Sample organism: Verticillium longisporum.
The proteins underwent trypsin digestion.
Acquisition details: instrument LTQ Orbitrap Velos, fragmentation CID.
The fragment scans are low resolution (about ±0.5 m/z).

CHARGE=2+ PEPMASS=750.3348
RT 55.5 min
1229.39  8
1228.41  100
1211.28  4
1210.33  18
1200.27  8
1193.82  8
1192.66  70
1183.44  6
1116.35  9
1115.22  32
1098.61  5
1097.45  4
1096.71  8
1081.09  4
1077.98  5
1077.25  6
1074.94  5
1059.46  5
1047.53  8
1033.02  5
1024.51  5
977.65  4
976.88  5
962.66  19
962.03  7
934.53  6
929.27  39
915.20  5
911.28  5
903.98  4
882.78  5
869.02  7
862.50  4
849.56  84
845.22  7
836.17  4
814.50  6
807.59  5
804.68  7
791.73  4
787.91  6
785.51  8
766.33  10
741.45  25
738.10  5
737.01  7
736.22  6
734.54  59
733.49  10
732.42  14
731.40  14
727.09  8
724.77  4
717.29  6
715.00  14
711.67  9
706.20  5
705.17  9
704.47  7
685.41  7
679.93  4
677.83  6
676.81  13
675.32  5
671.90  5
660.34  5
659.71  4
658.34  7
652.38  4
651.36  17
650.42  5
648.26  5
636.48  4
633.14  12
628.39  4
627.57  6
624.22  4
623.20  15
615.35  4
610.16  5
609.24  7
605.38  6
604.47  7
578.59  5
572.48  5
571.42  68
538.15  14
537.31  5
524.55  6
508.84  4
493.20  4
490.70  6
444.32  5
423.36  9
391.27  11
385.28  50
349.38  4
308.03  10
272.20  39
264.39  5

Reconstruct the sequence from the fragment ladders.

Precursor neutral mass is 1498.655 Da (m/z 750.3348, charge state 2+).

y series, reading in from the C-terminus, initial value water plus a proton (19.018):
y2 272.20: +253.18 = possibly P + R
y3 385.28: +113.08 = L/I
y4 571.42: +186.14 = W
y5 734.54: +163.12 = Y
y6 849.56: +115.02 = D
y7 962.66: +113.10 = L/I
y9 1192.66: +230.00 = possibly D + D, or E + T, or M + V
Mass difference, last y ion to MH+: 307.00 = possibly C(+57.02) + F, or C(+57.02) + M(+15.99)

Starting from a proton (1.007), the b series reads from the N-terminus:
b2 308.03: +307.02 = possibly C(+57.02) + F, or C(+57.02) + M(+15.99)
b3 423.36: +115.33 = D
b4 538.15: +114.79 = D
b5 651.36: +113.21 = L/I
b6 766.33: +114.97 = D
b7 929.27: +162.94 = Y
b8 1115.22: +185.95 = W
b9 1228.41: +113.19 = L/I
Going from the last b ion to the whole peptide (MH+ minus water): 253.24 = possibly P + R

Reading, N- to C-terminus: <307.02>DDLDYWL<253.18> (unresolved stretches are given as masses). Read L as L or I.

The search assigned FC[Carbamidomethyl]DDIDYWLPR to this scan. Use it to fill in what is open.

307.02 = FC[Carbamidomethyl] (calculated 307.099)
253.18 = PR (calculated 253.154)
Its calculated mass is 1498.655 Da, and the precursor gives 1498.655.

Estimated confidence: very high, 99%
Ion assignments: 1228.41 b9+; 849.56 y6+; 1192.66 y9+; 571.42 y4+; 734.54 y5+; 385.28 y3+; 272.20 y2+; 929.27 b7+; 1115.22 b8+; 741.45 precursor-H2O++; 962.66 y7+; 1210.33 b9-H2O+; 651.36 b5+; 623.20 a5+; 538.15 b4+; 676.81 y10++; 633.14 b5-H2O+; 766.33 b6+; 308.03 b2+; 1116.35 b8+ isotope; 423.36 b3+; 1229.39 b9+ isotope; 1193.82 y9+ isotope; 572.48 y4+ isotope; 911.28 b7-H2O+; 1097.45 b8-H2O+; 1211.28 b9-H2O+ isotope; 652.38 b5+ isotope